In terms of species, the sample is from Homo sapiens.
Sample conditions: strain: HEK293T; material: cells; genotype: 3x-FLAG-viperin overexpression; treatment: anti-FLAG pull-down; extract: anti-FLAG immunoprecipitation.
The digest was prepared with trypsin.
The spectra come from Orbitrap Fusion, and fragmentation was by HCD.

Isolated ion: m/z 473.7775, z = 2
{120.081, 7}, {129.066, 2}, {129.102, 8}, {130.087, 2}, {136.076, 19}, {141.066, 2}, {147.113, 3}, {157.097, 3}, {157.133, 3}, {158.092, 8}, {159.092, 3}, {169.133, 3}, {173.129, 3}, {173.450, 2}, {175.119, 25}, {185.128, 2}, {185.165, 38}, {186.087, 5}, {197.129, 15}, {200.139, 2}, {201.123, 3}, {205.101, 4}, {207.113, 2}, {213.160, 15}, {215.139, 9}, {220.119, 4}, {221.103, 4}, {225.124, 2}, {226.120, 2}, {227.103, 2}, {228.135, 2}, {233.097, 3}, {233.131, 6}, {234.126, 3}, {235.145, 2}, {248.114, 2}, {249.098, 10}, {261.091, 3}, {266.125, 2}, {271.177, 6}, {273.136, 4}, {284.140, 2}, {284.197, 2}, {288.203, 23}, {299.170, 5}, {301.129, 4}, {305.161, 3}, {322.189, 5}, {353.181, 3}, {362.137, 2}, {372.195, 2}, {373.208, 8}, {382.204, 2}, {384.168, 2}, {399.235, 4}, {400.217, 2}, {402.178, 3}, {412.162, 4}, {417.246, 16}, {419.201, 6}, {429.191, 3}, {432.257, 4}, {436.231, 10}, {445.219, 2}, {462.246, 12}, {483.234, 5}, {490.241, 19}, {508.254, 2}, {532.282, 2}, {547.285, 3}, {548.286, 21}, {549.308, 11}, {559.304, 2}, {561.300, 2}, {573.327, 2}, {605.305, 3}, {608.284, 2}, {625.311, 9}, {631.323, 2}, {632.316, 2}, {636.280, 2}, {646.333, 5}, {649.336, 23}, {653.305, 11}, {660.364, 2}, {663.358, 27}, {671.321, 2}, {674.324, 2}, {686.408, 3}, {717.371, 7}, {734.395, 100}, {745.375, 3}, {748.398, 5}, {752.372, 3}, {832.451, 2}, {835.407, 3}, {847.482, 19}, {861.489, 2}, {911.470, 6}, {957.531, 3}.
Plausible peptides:
#1 VLANINFR [99%]
PTMs: none
Elemental formula: C43H71N13O11
Mass error: +0.9 ppm
Share of listed intensity explained: 43%
Backbone bonds with an ion: 6 of 7
Protein: Cytosolic phospholipase A2 (PLA2G4A, P47712)
Position in protein: 641-648
Taxon: Homo sapiens
Measured neutral mass: 945.540 Da
Order not fixed by the main ion series: N4-I5
What each peak is: 120.081 -> imm(F), 157.133 -> internal LA-CO, 158.092 -> y1-NH3, 175.119 -> y1, 185.128 -> internal LA, 185.165 -> a2, 186.087 -> internal AN, 200.139 -> internal NI-CO, 213.160 -> b2, 228.135 -> internal NI, 284.197 -> b3, 299.170 -> internal LAN, 305.161 -> y2-NH3, 322.189 -> y2, 419.201 -> y3-NH3, 436.231 -> y3, 646.333 -> y5-NH3, 663.358 -> y5, 717.371 -> y6-NH3, 734.395 -> y6, 847.482 -> y7